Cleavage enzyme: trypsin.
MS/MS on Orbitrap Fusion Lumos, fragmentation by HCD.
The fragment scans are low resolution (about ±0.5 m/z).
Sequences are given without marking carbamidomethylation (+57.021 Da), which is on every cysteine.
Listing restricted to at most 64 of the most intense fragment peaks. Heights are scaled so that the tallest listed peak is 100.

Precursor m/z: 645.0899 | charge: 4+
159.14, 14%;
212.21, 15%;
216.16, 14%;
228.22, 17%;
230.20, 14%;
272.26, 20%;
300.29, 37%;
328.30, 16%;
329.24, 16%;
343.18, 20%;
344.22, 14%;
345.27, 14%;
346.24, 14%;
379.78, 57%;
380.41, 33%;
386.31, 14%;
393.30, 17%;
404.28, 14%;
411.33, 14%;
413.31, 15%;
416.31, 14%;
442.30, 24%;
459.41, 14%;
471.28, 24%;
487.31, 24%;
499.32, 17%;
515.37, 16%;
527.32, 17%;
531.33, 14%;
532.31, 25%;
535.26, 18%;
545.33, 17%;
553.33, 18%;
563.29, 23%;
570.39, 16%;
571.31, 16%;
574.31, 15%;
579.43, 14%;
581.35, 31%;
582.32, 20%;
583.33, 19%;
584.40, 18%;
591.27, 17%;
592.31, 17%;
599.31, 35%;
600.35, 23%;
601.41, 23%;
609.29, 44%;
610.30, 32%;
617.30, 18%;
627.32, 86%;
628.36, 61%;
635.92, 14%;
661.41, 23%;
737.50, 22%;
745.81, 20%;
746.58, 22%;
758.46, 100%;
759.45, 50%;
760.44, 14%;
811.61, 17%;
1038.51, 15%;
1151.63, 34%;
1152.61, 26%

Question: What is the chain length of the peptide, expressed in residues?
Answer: Residue count: 24.

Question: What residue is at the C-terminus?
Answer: Lysine (K)

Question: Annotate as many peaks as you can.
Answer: y4 (404.28); y7 +GAE (661.41); y8 +P (758.46); y8^2 (379.78); y12^2 (601.41); b4 (393.30); b5 +W (579.43); b9 (1038.51); b10 +L (1151.63); b13^2 +KPN (745.81); b14^2 +M (811.61); y4-18 (386.31); y5-18 (515.37); imm W (159.14); y8 iso1 (759.45); b10 iso1 (1152.61)

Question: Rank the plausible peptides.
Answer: HGVVWEGCLLKPNMVVPGAESGLK, almost certain

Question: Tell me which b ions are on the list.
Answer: b4, b5, b9, b10, b13 and b14.

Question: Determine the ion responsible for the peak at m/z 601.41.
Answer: The annotation at m/z 601.41 is y12^2, which stands for the last 12 residues (NMVVPGAESGLK), charge 2+.

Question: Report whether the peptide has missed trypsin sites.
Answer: Zero missed sites.

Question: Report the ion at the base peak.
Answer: m/z 758.46 corresponds to y8, i.e. the last 8 residues (PGAESGLK), charge 1+.